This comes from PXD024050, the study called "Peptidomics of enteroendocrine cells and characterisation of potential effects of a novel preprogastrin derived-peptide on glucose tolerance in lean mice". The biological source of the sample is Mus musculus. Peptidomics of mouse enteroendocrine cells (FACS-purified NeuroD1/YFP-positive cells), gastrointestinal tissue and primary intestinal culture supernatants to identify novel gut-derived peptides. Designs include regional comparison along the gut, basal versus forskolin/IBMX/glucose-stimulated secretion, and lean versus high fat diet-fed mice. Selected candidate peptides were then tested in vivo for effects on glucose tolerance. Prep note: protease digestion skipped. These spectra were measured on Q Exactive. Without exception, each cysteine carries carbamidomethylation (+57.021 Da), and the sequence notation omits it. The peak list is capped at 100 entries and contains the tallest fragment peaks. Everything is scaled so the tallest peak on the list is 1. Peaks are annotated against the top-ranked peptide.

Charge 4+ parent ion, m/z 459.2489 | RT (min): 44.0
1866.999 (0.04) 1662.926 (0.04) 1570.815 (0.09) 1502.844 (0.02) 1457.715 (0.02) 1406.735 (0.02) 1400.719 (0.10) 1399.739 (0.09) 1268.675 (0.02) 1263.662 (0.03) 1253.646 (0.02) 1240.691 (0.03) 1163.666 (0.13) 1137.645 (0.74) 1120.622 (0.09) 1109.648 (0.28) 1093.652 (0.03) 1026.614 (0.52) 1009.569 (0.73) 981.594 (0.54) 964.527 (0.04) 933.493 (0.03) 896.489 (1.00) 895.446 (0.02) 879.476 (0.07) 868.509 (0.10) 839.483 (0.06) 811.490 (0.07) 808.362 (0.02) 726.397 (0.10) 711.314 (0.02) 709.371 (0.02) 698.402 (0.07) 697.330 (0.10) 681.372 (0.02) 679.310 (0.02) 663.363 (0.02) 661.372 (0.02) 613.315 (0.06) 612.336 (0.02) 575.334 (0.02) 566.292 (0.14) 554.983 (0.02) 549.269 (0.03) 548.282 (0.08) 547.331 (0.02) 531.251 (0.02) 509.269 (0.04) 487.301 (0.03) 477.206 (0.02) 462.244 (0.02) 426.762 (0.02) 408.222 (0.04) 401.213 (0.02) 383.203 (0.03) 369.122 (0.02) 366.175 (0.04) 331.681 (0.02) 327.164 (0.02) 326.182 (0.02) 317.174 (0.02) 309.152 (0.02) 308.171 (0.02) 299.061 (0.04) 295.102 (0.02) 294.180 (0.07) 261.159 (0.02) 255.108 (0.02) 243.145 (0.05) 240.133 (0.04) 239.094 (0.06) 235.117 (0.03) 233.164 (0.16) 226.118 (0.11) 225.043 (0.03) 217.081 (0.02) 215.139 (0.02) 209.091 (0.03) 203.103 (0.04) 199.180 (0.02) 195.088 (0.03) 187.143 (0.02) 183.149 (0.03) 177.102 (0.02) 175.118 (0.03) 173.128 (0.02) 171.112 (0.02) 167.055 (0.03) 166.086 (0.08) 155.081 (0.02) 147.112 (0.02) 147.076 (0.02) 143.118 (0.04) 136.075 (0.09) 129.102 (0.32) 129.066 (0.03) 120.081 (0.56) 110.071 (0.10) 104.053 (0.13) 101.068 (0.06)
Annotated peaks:
166.086: y1
294.180: y2
408.222: y3
509.269: y4
566.292: y5
697.330: y6
613.315: b5
726.397: b6
839.483: b7
1137.645: b10
1268.675: b11
663.363: b12^2+
548.282: y5-H2O
549.269: y5-NH3
808.362: y7-NH3
709.371: b6-NH3
879.476: b8-NH3
1120.622: b10-NH3
698.402: a6
811.490: a7
1109.648: a10
1240.691: a11
143.118: int(IG-CO)
171.112: int(IG)
243.145: int(NK)
401.213: int(GTNK)
104.053: imm(M)
120.081: imm(F)
Leading candidate: REGRNIIGLQMGTNKF
Confidence in the match: 99%
Other possibilities: none in contention
Formula: C78H132N26O23S
Precursor error: -0.8 ppm
Protein: Calponin-1 (Cnn1, Q08091)
Protein positions: 158-173
Neutral mass: 1832.966 Da
Residues whose order the peaks leave open: R1-N5, G8-Q10